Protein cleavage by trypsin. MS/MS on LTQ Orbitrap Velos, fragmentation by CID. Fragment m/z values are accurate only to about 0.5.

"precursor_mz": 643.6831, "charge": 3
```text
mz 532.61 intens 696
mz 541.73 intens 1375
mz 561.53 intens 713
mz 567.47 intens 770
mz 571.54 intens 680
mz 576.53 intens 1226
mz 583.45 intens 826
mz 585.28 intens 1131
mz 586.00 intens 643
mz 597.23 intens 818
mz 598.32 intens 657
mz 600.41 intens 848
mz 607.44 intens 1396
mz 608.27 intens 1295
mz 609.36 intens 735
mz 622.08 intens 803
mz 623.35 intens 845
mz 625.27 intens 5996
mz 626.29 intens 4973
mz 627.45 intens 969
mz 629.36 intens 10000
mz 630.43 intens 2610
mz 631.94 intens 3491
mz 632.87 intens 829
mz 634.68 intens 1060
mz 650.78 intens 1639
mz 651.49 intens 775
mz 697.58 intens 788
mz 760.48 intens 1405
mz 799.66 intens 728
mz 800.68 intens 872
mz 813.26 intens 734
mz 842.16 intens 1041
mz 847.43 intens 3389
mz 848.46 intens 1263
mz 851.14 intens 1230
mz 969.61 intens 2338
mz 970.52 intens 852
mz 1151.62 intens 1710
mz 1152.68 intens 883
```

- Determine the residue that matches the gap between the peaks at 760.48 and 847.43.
  Gap: 86.95 | Match: serine (S) | Residue mass: 87.03

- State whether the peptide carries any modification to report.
  Negative.

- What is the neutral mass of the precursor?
  M = (m/z − 1.00728) × 3 = 1928.027 Da.

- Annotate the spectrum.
  - y6, 629.36
- y7, 760.48
- y8, 847.43
- y15++, 800.68
- y16++, 851.14
- b7, 799.66
- b9, 969.61
- b10++, 541.73
- b11++, 585.28
- b12++, 650.78
- b15++, 813.26
- y16-H2O++, 842.16
- b11-H2O, 1151.62
- b11-H2O++, 576.53
- y6 iso1, 630.43
- b9 iso1, 970.52
- b11-H2O iso1, 1152.68

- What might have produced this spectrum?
  1. DLTQDLLGLLSMPNIASK 99%

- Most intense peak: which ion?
  Ion y6 is the peak at m/z 629.36: the last 6 residues (PNIASK), charge 1+.